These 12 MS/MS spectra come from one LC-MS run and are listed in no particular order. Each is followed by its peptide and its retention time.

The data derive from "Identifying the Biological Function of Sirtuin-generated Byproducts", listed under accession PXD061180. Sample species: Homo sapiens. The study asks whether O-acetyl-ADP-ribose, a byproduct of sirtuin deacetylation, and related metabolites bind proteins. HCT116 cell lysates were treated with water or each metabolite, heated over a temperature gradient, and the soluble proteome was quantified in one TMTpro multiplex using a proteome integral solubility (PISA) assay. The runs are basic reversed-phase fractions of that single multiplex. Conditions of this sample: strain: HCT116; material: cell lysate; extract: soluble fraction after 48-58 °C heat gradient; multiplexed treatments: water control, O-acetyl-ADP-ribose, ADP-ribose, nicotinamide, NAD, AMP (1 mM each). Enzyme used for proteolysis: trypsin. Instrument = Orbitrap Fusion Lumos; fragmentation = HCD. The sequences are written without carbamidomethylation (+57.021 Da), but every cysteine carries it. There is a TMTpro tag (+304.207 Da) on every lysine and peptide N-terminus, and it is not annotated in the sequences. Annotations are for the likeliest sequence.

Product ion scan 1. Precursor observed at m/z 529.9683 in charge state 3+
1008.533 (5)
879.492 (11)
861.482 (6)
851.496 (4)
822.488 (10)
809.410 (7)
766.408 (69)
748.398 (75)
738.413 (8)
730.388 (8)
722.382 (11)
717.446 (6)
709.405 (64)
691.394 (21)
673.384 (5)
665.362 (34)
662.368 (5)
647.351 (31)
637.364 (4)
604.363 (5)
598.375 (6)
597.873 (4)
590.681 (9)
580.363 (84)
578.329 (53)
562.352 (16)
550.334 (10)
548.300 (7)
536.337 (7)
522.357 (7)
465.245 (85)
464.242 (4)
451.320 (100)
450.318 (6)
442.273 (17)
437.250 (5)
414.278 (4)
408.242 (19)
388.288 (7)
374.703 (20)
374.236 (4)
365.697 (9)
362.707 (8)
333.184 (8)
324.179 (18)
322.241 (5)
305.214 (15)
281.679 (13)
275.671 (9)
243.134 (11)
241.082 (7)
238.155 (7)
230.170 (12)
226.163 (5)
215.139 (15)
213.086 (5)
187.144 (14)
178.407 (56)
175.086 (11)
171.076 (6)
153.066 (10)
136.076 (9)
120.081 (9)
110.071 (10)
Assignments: 187.144 TL-CO internal, 215.139 TL internal, 226.163 y1++, 243.134 LE internal, 281.679 y2-H2O++, 305.214 cleaved tag, 437.250 a1, 451.320 y1, 465.245 b1, 550.334 a2, 562.352 y2-H2O, 578.329 b2, 580.363 y2, 637.364 a3, 647.351 b3-H2O, 665.362 b3, 691.394 y3-H2O, 709.405 y3, 738.413 a4, 748.398 b4-H2O, 766.408 b4, 822.488 y4, 851.496 a5, 861.482 b5-H2O, 879.492 b5, 1008.533 b6
Peptide call: CISTLEEK
Confidence: firm, 99%
RT: 27.9 min

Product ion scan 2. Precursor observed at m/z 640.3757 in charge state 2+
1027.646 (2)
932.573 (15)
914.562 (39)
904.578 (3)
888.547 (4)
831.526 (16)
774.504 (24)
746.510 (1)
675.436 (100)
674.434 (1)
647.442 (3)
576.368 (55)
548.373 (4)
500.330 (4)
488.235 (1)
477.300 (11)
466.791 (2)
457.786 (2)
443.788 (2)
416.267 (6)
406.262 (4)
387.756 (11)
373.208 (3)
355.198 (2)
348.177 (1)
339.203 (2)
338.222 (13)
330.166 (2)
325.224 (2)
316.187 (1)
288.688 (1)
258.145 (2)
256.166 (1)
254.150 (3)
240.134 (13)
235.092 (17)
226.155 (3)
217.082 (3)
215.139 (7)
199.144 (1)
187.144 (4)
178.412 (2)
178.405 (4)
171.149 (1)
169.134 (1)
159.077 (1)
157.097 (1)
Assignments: 157.097 VG internal, 159.077 GT internal, 171.149 VV-CO internal, 187.144 TI-CO internal, 199.144 VV internal, 215.139 TI internal, 217.082 y2-H2O, 235.092 y2, 240.134 VGT-H2O internal, 256.166 VVG internal, 258.145 VGT internal, 316.187 TIT internal, 330.166 y3-H2O, 348.177 y3, 373.208 GTIT internal, 406.262 b1, 477.300 b2, 488.235 y5-H2O, 548.373 a3, 576.368 b3, 647.442 a4, 675.436 b4, 746.510 a5, 774.504 b5, 831.526 b6, 904.578 a7, 914.562 b7-H2O, 932.573 b7, 1027.646 b8-H2O
Peptide call: TAVVVGTITD
Confidence: firm, 99%
RT: 43.7 min

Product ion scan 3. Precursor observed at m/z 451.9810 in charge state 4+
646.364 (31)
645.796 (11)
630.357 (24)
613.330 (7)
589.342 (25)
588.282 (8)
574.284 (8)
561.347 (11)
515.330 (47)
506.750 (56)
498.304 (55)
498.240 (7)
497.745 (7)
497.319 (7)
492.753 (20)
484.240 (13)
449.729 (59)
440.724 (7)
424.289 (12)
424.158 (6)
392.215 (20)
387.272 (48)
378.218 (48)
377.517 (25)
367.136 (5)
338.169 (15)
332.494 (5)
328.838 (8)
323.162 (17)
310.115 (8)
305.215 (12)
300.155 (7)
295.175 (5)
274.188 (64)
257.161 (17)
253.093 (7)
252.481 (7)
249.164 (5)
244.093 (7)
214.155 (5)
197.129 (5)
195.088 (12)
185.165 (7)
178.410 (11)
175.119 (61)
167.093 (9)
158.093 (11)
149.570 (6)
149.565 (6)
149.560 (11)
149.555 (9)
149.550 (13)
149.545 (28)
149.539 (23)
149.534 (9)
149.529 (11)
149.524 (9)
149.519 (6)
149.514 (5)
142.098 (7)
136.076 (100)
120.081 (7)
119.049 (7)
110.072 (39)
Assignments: 110.072 immonium H, 120.081 immonium F, 136.076 immonium Y, 158.093 y1-NH3, 167.093 HG-CO internal, 175.119 y1, 195.088 HG internal, 244.093 DQ internal, 253.093 HD internal, 257.161 y2-NH3, 274.188 y2, 295.175 b2++, 300.155 b5+++, 305.215 cleaved tag, 310.115 GHD internal, 338.169 b6+++, 367.136 HDN internal, 387.272 y3, 392.215 b4++, 424.158 GHDN internal, 424.289 a1, 440.724 b5-H2O++, 449.729 b5++, 497.319 y4-H2O, 497.745 b6-H2O++, 498.240 b6-NH3++, 498.304 y4-NH3, 506.750 b6++, 515.330 y4, 561.347 a2, 588.282 b7++, 589.342 b2, 613.330 y5-NH3, 630.357 y5, 645.796 b8++, 646.364 b3
Peptide call: FHGHDNYDQLVR
Confidence: firm, 99%
RT: 11.9 min

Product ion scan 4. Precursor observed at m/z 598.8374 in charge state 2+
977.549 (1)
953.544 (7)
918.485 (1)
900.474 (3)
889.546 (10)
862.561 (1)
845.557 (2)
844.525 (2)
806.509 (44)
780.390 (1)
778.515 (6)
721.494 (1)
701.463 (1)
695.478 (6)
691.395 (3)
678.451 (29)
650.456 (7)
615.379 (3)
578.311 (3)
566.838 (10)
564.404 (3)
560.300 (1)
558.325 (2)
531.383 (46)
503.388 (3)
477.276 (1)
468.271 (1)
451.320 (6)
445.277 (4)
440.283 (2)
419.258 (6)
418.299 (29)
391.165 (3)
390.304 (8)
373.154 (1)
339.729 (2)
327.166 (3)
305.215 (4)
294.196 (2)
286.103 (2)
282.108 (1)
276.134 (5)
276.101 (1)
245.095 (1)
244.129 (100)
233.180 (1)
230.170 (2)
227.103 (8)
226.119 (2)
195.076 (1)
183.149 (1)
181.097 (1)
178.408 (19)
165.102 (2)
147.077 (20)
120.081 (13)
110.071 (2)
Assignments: 120.081 immonium F, 147.077 y1, 226.119 y2-H2O, 227.103 y2-NH3, 244.129 y2, 245.095 M(ox)P internal, 276.101 QM(ox) internal, 276.134 FQ internal, 305.215 cleaved tag, 327.166 y3-CH4SO, 373.154 y3-H2O, 390.304 a1, 391.165 y3, 418.299 b1, 503.388 a2, 531.383 b2, 566.838 prec-CH4SO++, 650.456 a3, 678.451 b3, 778.515 a4, 806.509 b4, 889.546 b5-CH4SO, 953.544 b5
Peptide call: LIFQM(ox)PQ
Confidence: firm, 99%
RT: 53.6 min

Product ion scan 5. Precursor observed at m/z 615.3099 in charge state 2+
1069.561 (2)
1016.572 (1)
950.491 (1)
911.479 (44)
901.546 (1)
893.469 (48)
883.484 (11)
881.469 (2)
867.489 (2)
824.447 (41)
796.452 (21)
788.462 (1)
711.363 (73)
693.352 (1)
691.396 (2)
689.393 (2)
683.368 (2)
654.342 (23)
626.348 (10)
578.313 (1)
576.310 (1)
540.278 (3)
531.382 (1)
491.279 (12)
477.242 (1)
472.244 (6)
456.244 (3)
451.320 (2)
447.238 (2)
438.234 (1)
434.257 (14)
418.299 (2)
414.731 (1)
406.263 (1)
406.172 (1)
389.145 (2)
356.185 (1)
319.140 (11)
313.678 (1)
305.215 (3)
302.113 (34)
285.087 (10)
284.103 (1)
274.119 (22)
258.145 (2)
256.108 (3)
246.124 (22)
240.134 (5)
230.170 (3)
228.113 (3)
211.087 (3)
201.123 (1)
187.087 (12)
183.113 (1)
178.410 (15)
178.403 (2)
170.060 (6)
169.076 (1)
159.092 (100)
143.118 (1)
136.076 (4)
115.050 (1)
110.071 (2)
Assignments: 115.050 y1-H2O, 136.076 immonium Y, 159.092 immonium W, 183.113 LS-H2O internal, 201.123 LS internal, 240.134 GLS-H2O internal, 246.124 SW-CO internal, 256.108 SW-H2O internal, 258.145 GLS internal, 274.119 SW internal, 302.113 y2-NH3, 305.215 cleaved tag, 319.140 y2, 389.145 y3-NH3, 406.172 y3, 406.263 a1, 434.257 b1, 491.279 b2, 626.348 a3, 654.342 b3, 683.368 a4, 693.352 b4-H2O, 711.363 b4, 796.452 a5, 824.447 b5, 883.484 a6, 893.469 b6-H2O, 911.479 b6
Peptide call: EGYGLSWN
Confidence: firm, 99%
RT: 42.0 min

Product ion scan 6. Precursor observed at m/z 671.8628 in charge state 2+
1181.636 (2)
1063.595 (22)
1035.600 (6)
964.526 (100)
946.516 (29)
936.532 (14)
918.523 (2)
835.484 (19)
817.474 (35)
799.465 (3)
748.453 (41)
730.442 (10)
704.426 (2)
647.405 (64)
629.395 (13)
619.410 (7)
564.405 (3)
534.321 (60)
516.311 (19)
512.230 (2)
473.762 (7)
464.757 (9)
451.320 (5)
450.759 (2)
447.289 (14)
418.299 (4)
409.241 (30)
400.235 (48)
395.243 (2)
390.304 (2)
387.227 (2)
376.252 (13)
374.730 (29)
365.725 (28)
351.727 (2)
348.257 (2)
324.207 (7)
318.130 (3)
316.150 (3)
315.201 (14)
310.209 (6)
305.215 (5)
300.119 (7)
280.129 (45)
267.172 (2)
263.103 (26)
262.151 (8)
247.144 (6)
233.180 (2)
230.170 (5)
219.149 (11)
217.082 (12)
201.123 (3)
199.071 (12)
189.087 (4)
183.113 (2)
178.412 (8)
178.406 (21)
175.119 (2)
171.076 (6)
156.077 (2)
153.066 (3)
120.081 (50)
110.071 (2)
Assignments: 120.081 immonium F, 171.076 TS-H2O internal, 183.113 SI-H2O internal, 189.087 TS internal, 199.071 SE-H2O internal, 201.123 SI internal, 217.082 SE internal, 219.149 VF-CO internal, 247.144 VF internal, 263.103 y2-NH3, 280.129 y2, 300.119 TSE-H2O internal, 305.215 cleaved tag, 316.150 SEV internal, 318.130 TSE internal, 348.257 a1, 376.252 b1, 447.289 b2, 516.311 b3-H2O, 534.321 b3, 619.410 a4, 629.395 b4-H2O, 647.405 b4, 730.442 b5-H2O, 748.453 b5, 817.474 b6-H2O, 835.484 b6, 936.532 a7, 946.516 b7-H2O, 964.526 b7, 1035.600 a8, 1063.595 b8
Peptide call: AASITSEVFN
Confidence: firm, 99%
RT: 50.1 min

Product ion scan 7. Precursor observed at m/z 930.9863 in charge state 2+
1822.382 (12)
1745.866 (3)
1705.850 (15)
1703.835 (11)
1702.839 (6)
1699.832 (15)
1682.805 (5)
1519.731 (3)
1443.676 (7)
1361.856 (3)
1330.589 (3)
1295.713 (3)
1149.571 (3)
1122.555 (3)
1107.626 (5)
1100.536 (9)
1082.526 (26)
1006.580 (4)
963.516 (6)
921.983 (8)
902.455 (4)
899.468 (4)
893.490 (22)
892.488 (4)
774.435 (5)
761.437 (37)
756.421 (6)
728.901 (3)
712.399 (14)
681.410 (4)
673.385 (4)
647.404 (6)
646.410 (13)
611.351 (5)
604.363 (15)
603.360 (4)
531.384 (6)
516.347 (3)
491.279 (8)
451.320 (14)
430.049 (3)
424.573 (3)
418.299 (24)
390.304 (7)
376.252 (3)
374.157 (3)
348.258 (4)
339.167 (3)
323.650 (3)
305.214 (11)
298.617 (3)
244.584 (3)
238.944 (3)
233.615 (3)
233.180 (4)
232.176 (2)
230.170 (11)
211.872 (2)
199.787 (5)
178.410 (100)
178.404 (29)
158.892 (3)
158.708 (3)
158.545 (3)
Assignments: 305.214 cleaved tag, 390.304 a1, 418.299 b1, 451.320 y1, 531.384 b2, 611.351 y2, 646.410 b3, 712.399 y3, 761.437 b4, 921.983 prec-H2O++, 963.516 b5, 1082.526 y6-H2O, 1100.536 y6, 1149.571 b7, 1330.589 y8, 1443.676 y9
Peptide call: ILDDW(ox)GETCK
Confidence: good, 90%
RT: 40.4 min

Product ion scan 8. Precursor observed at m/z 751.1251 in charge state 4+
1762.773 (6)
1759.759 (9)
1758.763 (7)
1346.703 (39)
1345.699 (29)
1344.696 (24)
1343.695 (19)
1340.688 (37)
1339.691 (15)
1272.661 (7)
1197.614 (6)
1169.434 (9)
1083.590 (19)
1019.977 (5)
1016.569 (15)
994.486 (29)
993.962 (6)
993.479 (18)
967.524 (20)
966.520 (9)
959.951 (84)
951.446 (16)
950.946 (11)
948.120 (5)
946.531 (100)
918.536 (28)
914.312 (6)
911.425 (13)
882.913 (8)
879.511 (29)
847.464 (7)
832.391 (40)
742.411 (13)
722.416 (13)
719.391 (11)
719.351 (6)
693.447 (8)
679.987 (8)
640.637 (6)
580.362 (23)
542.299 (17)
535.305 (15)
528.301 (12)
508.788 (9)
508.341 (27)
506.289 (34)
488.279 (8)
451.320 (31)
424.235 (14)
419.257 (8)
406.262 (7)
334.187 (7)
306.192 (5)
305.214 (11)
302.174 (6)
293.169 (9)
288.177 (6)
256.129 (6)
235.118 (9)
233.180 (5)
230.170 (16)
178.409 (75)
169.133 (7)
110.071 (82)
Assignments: 110.071 immonium H, 235.118 HP internal, 256.129 PGT internal, 305.214 cleaved tag, 334.187 PVH internal, 419.257 b1, 451.320 y1, 488.279 b2-H2O, 506.289 b2, 508.788 y6++, 542.299 b7++, 580.362 y2, 693.447 y3, 832.391 y11++, 847.464 b5, 879.511 y5, 882.913 y12++, 911.425 y13++, 918.536 a6, 946.531 b6, 950.946 y14-H2O++, 951.446 y14-NH3++, 959.951 y14++, 1016.569 y6, 1019.977 y15-NH3++, 1083.590 b7
Peptide call: NSPFPVHPGTPECCTHEGLEK
Confidence: firm, 99%
RT: 28.3 min

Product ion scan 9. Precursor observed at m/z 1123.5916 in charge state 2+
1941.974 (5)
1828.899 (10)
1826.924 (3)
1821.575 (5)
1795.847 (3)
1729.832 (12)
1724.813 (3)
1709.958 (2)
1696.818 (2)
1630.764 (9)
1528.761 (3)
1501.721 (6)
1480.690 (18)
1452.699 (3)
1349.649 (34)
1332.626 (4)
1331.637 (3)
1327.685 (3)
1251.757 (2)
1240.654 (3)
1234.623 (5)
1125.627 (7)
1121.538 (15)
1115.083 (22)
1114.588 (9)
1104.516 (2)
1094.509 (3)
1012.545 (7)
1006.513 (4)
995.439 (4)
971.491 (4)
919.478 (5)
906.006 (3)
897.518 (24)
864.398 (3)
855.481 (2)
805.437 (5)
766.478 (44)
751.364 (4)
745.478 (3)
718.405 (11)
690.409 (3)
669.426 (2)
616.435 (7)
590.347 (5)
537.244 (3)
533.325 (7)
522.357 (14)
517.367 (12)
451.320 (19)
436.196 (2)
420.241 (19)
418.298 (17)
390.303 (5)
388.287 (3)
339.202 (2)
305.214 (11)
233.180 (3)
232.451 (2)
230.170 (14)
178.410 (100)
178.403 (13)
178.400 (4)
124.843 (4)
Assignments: 305.214 cleaved tag, 420.241 b1, 451.320 y1, 522.357 y2, 533.325 b2, 590.347 b3, 669.426 y3, 690.409 a4, 718.405 b4, 766.478 y4, 805.437 b5, 897.518 y5, 919.478 b6, 1006.513 b7, 1012.545 y6, 1104.516 b8-NH3, 1114.588 prec-H2O++, 1115.083 prec-H2O++ isotope, 1121.538 b8, 1125.627 y7, 1234.623 b9, 1240.654 y8, 1327.685 y9, 1331.637 b10-H2O, 1332.626 b10-NH3, 1349.649 b10, 1452.699 a11, 1480.690 b11, 1528.761 y11, 1696.818 y13-NH3, 1724.813 b13, 1795.847 b14, 1826.924 y14
Peptide call: DLGQSNSDLDMPFAK
Confidence: good, 90%
RT: 60.2 min

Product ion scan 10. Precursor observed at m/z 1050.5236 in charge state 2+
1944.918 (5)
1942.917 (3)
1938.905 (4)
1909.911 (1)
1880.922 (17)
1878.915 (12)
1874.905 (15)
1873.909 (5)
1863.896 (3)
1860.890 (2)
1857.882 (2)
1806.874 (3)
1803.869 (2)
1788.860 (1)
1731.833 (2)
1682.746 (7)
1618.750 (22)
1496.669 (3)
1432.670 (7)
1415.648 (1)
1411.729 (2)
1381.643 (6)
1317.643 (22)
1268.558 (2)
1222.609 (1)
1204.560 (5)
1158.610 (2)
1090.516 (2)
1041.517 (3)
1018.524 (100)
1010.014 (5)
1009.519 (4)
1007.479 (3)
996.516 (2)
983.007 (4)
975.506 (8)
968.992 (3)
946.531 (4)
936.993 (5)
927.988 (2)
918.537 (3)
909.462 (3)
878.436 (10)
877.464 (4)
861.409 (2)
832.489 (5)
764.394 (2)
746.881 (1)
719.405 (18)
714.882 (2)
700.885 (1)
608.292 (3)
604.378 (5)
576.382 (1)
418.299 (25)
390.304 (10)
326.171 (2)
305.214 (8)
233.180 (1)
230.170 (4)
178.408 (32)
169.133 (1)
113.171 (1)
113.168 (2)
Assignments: 305.214 cleaved tag, 326.171 PVE internal, 390.304 a1, 418.299 b1, 576.382 a2, 604.378 b2, 608.292 y5, 719.405 b3, 746.881 b9++, 764.394 y6, 832.489 b4, 861.409 y7-NH3, 878.436 y7, 909.462 b12++, 918.537 a5, 946.531 b5, 1007.479 y8, 1018.524 prec-CH4SO++, 1041.517 prec-H2O++, 1090.516 y9-CH4SO, 1158.610 b7-CH4SO, 1204.560 y10-CH4SO, 1222.609 b7, 1268.558 y10, 1317.643 y11-CH4SO, 1381.643 y11, 1432.670 y12-CH4SO, 1496.669 y12, 1618.750 y13-CH4SO, 1682.746 y13
Peptide call: IWDLNM(ox)ENRPVETY
Confidence: firm, 99%
RT: 55.4 min

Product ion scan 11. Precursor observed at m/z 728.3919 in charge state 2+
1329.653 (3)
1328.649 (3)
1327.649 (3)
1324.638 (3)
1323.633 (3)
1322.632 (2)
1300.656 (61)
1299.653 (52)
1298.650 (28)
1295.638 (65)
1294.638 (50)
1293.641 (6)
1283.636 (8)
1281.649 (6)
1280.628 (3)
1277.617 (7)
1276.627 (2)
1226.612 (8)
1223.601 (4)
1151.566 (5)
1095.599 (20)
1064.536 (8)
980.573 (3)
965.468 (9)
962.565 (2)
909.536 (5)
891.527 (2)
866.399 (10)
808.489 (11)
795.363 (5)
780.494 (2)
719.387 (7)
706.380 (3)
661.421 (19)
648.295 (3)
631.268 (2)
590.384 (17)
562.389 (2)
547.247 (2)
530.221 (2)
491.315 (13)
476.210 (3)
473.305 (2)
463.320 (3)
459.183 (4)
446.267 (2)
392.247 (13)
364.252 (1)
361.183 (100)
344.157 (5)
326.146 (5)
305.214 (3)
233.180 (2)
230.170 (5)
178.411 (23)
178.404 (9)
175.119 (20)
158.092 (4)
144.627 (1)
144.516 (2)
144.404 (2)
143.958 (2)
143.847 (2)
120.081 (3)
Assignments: 120.081 immonium F, 158.092 y1-NH3, 175.119 y1, 305.214 cleaved tag, 344.157 y3-NH3, 361.183 y3, 364.252 a1, 392.247 b1, 459.183 y4-NH3, 463.320 a2, 473.305 b2-H2O, 476.210 y4, 491.315 b2, 530.221 y5-NH3, 547.247 y5, 562.389 a3, 590.384 b3, 631.268 y6-NH3, 648.295 y6, 661.421 b4, 719.387 prec-H2O++, 780.494 a5, 795.363 y7, 808.489 b5, 866.399 y8, 891.527 b6-H2O, 909.536 b6, 962.565 b7-H2O, 965.468 y9, 980.573 b7, 1064.536 y10, 1095.599 b8
Peptide call: SVVAFTADGER
Confidence: firm, 99%
RT: 26.8 min

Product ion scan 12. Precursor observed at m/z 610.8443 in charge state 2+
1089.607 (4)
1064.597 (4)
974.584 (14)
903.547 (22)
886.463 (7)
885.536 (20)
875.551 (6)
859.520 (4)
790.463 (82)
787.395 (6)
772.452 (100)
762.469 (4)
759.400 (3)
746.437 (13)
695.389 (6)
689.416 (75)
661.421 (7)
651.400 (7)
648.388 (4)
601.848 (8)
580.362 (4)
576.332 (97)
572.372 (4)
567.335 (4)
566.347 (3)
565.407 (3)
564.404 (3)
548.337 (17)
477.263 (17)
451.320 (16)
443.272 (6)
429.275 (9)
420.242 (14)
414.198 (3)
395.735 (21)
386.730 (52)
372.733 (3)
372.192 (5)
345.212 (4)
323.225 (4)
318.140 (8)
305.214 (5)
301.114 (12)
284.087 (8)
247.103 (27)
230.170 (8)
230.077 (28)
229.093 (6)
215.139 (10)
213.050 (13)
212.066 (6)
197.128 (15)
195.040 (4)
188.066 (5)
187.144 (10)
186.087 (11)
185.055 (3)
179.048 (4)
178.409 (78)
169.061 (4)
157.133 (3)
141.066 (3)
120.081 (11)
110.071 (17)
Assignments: 186.087 AN internal, 187.144 LT-CO internal, 197.128 LT-H2O internal, 215.139 LT internal, 229.093 y2-H2O, 230.077 y2-NH3, 247.103 y2, 301.114 y3-NH3, 305.214 cleaved tag, 318.140 y3, 414.198 y4-NH3, 420.242 b1, 477.263 b2, 548.337 a3, 576.332 b3, 661.421 a4, 689.416 b4, 762.469 a5, 772.452 b5-H2O, 790.463 b5, 875.551 a6, 885.536 b6-H2O, 903.547 b6, 974.584 b7
Peptide call: DGVLTLANN
Confidence: firm, 99%
RT: 41.3 min